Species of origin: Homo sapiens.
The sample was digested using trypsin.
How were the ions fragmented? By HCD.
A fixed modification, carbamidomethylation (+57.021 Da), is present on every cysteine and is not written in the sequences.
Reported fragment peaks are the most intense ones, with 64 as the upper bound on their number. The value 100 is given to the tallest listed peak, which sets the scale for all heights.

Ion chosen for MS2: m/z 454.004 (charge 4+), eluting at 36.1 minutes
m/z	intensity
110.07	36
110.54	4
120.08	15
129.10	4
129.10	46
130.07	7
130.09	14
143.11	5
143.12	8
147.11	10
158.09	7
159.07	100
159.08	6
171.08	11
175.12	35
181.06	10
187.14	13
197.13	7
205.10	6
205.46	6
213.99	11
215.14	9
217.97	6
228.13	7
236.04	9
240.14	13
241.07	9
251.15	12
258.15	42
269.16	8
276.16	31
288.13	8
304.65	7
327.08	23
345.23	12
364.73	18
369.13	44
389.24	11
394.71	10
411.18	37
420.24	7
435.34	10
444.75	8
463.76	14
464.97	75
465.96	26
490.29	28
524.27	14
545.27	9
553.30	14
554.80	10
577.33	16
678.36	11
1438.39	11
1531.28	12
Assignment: KETWILHSQISTIEK, 0.99
Mods: none
Elemental formula: C82H133N21O25
Calculated monoisotopic mass: 1811.9781 Da
Explained intensity: 29%
Backbone bonds with an ion: 7 of 14
Precursor neutral mass: 1811.987 Da
Order not shown by the fragments: K1-E2, T3-W4, I5-I10
Annotation:
110.07	36	immonium H
110.54	4	unassigned
120.08	15	unassigned
129.10	4	unassigned
129.10	46	y1-H2O
130.07	7	unassigned
130.09	14	y1-NH3
143.11	5	unassigned
143.12	8	unassigned
147.11	10	y1
158.09	7	unassigned
159.07	100	unassigned
159.08	6	unassigned
171.08	11	unassigned
175.12	35	unassigned
181.06	10	unassigned
187.14	13	unassigned
197.13	7	unassigned
205.10	6	unassigned
205.46	6	unassigned
213.99	11	unassigned
215.14	9	unassigned
217.97	6	unassigned
228.13	7	unassigned
236.04	9	unassigned
240.14	13	b2-H2O
241.07	9	unassigned
251.15	12	unassigned
258.15	42	b2
269.16	8	unassigned
276.16	31	y2
288.13	8	unassigned
304.65	7	unassigned
327.08	23	unassigned
345.23	12	unassigned
364.73	18	unassigned
369.13	44	unassigned
389.24	11	y3
394.71	10	unassigned
411.18	37	unassigned
420.24	7	unassigned
435.34	10	unassigned
444.75	8	unassigned
463.76	14	unassigned
464.97	75	unassigned
465.96	26	unassigned
490.29	28	y4
524.27	14	unassigned
545.27	9	b4
553.30	14	b9-H2O 2+
554.80	10	unassigned
577.33	16	y5
678.36	11	unassigned
1438.39	11	unassigned
1531.28	12	unassigned